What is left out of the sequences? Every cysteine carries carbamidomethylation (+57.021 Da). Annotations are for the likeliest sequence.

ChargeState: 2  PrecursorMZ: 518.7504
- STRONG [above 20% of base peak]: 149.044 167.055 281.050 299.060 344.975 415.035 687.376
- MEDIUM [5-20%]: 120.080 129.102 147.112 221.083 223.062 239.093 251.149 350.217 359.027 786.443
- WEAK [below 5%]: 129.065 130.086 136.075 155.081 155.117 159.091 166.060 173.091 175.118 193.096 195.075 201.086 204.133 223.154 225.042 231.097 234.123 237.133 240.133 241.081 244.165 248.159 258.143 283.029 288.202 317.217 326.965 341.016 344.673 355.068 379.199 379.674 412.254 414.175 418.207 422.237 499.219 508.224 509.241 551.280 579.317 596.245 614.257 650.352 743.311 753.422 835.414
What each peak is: 129.102 -> y1-H2O, 147.112 -> y1, 130.086 -> y1-NH3, 231.097 -> a2, 248.159 -> y2, 650.352 -> y6, 579.317 -> y5, 379.199 -> y3, 241.081 -> b2-H2O
Peptide candidates: {"EEQASLMTK": "90%", "EAFHEFQK isolated at M+1": "5%"}
The evidence is split between these peptides.
Chemical formula: C42H73N11O17S
Matched intensity: 6%
Bond coverage: 5 of 8
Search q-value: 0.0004
Protein: Obscurin (Obscn, A2AAJ9)
Organism: Mus musculus
Order not fixed by the main ion series: E1-Q3, S5-L6

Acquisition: Sample origin: Mus musculus. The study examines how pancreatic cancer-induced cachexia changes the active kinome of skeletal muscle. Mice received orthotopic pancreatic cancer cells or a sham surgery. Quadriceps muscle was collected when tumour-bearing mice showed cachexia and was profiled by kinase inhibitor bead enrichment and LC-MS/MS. Sample details: strain: C57BL/6J; material: quadriceps muscle; extract: multiplexed kinase inhibitor bead enrichment. Peptides were produced with trypsin as the protease. These are HCD spectra acquired on Q Exactive HF.